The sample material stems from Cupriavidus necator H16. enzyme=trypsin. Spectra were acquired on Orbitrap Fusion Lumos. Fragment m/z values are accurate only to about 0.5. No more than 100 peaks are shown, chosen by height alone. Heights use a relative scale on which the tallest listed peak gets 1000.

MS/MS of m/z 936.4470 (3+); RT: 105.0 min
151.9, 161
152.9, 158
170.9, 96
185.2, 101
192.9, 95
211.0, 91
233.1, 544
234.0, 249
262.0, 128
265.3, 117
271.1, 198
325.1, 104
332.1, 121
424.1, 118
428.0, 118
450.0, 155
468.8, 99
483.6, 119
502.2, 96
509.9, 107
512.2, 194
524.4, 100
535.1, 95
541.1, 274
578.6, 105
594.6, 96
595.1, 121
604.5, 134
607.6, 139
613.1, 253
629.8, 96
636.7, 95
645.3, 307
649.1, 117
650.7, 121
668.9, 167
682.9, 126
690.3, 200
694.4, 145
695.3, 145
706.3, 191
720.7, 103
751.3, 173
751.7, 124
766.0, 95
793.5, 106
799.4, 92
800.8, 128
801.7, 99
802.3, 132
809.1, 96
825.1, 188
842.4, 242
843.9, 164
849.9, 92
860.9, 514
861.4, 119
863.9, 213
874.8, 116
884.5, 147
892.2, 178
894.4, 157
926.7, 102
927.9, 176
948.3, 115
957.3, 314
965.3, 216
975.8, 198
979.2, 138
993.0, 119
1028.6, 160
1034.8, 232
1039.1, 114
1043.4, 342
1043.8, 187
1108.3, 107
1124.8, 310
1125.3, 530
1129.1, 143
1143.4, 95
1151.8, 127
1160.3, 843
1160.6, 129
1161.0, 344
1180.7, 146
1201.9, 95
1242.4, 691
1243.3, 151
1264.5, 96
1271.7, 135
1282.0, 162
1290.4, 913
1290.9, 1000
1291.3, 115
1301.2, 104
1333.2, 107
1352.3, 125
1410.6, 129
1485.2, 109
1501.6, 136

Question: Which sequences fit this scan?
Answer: GAVPYAYTANLGQPDEPDYEDIPRR (confident)

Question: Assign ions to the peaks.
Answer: 325.1 -> b4, 428.0 -> y3, 541.1 -> y4 or b6-H2O, 645.3 -> y10^2 or b13-H2O^2, 843.9 -> y14^2, 860.9 -> y22^3, 894.4 -> b9, 948.3 -> y7, 957.3 -> y16^2, 993.0 -> y17^2, 1043.4 -> y18^2, 1125.3 -> y19^2, 1143.4 -> y9-NH3, 1160.3 -> y9, 1161.0 -> y20^2, 1242.4 -> y21^2, 1290.9 -> y22^2, 1501.6 -> y12

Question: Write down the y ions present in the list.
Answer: y3, y7, y9, y12, y14, y16, y17, y18, y19, y20, y21 and y22.

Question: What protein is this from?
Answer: Argininosuccinate synthase (argG, Q0JY61), residues 35 to 59.